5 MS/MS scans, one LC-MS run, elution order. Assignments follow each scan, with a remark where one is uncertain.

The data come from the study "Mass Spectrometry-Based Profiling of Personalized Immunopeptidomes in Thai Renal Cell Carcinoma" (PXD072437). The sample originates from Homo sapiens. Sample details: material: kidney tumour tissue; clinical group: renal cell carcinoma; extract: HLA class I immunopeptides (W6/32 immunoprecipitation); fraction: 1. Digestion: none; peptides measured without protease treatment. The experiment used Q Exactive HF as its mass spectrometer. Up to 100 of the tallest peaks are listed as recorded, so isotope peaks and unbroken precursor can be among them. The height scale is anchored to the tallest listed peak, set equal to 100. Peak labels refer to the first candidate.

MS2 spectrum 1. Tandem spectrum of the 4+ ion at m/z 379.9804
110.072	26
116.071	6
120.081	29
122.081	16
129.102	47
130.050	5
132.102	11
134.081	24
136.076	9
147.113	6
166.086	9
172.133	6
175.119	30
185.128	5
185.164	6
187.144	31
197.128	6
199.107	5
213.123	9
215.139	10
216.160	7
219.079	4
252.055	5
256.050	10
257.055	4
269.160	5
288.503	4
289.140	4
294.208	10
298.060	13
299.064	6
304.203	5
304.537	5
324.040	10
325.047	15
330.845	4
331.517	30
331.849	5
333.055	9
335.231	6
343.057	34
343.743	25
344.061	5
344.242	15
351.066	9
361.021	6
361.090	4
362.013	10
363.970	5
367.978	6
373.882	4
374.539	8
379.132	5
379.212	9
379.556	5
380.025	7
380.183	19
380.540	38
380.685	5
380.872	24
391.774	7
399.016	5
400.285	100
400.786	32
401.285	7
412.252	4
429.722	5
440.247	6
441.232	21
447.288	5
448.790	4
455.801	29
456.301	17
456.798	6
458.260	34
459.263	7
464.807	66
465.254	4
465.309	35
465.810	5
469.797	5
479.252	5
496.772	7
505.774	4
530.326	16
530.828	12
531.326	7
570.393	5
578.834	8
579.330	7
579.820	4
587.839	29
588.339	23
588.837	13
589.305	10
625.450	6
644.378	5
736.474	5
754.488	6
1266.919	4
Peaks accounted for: y(1) (175.119), int. TI-CO (187.144), int. TI-H2O (197.128), b(2)-NH3 (213.123), int. TI (215.139), y(4) 2+ (294.208), y(5)-NH3 2+ (335.231), y(5) 2+ (343.743), y(5) 2+ isotope (344.242), y(6)-NH3 2+ (391.774), y(6) 2+ (400.285), y(6) 2+ isotope (400.786), y(6) 2+ 2nd isotope (401.285), b(4)-H2O (440.247), b(4)-NH3 (441.232), y(7)-H2O 2+ (455.801), y(7)-H2O 2+ isotope (456.301), y(7)-H2O 2+ 2nd isotope (456.798), b(4) (458.260), b(4) isotope (459.263), y(7) 2+ (464.807), y(7) 2+ isotope (465.309), y(7) 2+ 2nd isotope (465.810), y(8) 2+ (530.326), y(8) 2+ isotope (530.828), y(8) 2+ 2nd isotope (531.326), y(9)-H2O 2+ (578.834), y(9)-H2O 2+ isotope (579.330), y(9) 2+ (587.839), y(9) 2+ isotope (588.339), y(9) 2+ 2nd isotope (588.837), b(5) (589.305), y(10) 2+ (644.378)
Suggested sequence: KTIDMELVKRKR
P(correct): 99%
Formula: C65H121N21O18S
Monoisotopic mass: 1515.8919 Da
Error: +0.4 ppm
Backbone bonds with an ion: 8 of 11

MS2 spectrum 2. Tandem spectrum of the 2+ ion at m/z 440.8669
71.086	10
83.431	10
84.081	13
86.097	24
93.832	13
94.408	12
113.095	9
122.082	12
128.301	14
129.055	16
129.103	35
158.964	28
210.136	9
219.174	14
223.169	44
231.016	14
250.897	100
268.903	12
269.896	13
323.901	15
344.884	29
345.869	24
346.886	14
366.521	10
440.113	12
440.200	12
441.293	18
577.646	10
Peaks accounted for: none
Suggested sequence: none found

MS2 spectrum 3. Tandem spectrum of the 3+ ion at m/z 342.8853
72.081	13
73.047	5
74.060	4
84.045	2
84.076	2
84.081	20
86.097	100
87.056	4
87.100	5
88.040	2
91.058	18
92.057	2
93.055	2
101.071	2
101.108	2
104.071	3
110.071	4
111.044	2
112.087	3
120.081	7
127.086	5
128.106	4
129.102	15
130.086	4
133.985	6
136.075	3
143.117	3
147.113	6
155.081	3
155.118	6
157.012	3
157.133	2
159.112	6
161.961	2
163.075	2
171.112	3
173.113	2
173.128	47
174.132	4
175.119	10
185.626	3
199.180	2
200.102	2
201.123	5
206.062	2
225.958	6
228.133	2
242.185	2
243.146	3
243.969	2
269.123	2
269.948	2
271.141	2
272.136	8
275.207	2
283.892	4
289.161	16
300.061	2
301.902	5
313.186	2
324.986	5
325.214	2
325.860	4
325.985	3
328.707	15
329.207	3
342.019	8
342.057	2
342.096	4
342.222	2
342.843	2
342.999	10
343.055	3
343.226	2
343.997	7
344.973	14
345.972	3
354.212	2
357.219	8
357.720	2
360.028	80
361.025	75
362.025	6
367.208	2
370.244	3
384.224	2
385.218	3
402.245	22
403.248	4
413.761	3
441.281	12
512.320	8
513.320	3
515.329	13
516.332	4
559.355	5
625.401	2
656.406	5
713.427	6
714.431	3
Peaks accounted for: immonium Q-NH3 (84.045), immonium K-NH3 (84.081), immonium L/I (86.097), immonium N (87.056), immonium L/I isotope (87.100), immonium Q (101.071), a(1) (101.108), immonium R-NH3 (112.087), y(1) (175.119), b(3) 2+ (185.626), b(2) (242.185), int. QAA (271.141), y(2)-NH3 (272.136), y(2) (289.161), int. LQA (313.186), b(3) (370.244), int. LQAA (384.224), y(3)-NH3 (385.218), y(3) (402.245), y(3) isotope (403.248), b(4) (441.281), b(5) (512.320), b(5) isotope (513.320), y(4) (515.329), y(4) isotope (516.332), b(6) (625.401)
Suggested sequence: KLQAALINR
P(correct): 99%
Formula: C45H83N15O12
Monoisotopic mass: 1025.6346 Da
Error: -0.5 ppm
Backbone bonds with an ion: 7 of 8

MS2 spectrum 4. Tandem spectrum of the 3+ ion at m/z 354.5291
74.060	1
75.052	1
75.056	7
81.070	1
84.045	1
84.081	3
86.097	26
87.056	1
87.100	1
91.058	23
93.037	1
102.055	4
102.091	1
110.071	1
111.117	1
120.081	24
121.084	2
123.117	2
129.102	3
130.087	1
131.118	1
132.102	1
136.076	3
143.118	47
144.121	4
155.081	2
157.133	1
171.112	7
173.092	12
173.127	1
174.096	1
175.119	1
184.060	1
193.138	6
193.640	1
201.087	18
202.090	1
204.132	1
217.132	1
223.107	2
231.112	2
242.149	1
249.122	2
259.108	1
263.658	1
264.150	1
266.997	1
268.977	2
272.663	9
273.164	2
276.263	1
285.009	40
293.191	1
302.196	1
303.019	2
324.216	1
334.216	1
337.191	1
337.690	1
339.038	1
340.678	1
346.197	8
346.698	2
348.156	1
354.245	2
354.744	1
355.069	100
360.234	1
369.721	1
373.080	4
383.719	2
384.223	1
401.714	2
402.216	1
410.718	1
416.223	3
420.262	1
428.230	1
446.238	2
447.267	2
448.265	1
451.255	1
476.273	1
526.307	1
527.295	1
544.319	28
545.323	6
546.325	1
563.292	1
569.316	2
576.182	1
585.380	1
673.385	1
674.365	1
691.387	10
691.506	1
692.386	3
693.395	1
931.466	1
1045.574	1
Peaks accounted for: y(1) 2+ (74.060), immonium E-H2O (84.045), immonium K-NH3 (84.081), immonium L/I (86.097), immonium L/I isotope (87.100), immonium E (102.055), immonium F (120.081), immonium F isotope (121.084), y(1)-H2O (129.102), y(1)-NH3 (130.087), a(2) (143.118), a(2) isotope (144.121), b(2) (171.112), int. AE-CO (173.092), int. AE-CO isotope (174.096), int. AE (201.087), int. AE isotope (202.090), y(2) (204.132), b(3) (242.149), y(5)-H2O 2+ (263.658), y(5)-NH3 2+ (264.150), y(5) 2+ (272.663), y(5) 2+ isotope (273.164), y(6)-H2O 2+ (337.191), y(6)-H2O 2+ isotope (337.690), y(6) 2+ (346.197), y(6) 2+ isotope (346.698), int. AEF (348.156), y(3) (360.234), y(7)-H2O 2+ (401.714), y(7)-H2O 2+ isotope (402.216), y(7) 2+ (410.718), y(8) 2+ (446.238), y(4) (447.267), y(5)-H2O (526.307), y(5)-NH3 (527.295), y(5) (544.319), y(5) isotope (545.323), y(5) 2nd isotope (546.325), y(6)-NH3 (674.365), y(6) (691.387), y(6) isotope (692.386), y(6) 2nd isotope (693.395)
Suggested sequence: GIAEFPSRGK
P(correct): 99%
Formula: C47H76N14O14
Monoisotopic mass: 1060.5665 Da
Error: -1.0 ppm
Backbone bonds with an ion: 8 of 9

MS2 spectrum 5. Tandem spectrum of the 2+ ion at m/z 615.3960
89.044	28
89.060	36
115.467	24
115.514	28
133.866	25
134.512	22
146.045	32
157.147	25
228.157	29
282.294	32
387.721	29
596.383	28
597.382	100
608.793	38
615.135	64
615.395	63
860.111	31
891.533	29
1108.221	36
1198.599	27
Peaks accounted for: none
Suggested sequence: no peptide assigned